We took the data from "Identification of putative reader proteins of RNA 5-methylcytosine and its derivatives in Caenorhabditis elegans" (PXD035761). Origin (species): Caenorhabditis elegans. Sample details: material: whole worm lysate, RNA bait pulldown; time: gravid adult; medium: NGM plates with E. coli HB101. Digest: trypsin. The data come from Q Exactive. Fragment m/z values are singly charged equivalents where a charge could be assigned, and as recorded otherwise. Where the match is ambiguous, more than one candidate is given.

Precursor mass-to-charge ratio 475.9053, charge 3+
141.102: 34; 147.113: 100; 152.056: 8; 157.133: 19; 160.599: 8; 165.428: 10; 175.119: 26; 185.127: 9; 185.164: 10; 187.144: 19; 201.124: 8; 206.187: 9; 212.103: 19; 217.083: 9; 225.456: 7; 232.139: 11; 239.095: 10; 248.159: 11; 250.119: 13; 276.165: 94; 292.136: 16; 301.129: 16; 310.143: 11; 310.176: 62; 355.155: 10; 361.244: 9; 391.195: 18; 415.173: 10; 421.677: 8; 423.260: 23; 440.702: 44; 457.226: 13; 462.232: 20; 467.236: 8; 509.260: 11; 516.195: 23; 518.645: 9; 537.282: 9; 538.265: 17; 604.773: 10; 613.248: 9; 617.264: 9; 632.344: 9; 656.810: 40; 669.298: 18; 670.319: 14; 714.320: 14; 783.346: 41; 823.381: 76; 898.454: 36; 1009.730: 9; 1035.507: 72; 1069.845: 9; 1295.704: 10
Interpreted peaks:
m/z 147.113: y1 +K
m/z 310.176: y2 +Y
m/z 423.260: y3 +L
m/z 898.454: y8
m/z 1035.507: y9 +H
m/z 656.810: y11²⁺ +NY
m/z 391.195: b3 +INY
m/z 509.260: y9-H2O²⁺
m/z 415.173: internal NYH
Proposed peptide: INYHSDSSVLYK
Estimated probability: 99%
Other candidates: nothing close
Calculated monoisotopic mass: 1424.6936 Da
Share of listed intensity explained: 32%
Source protein: Dynein heavy chain, cytoplasmic (dhc-1, Q19020)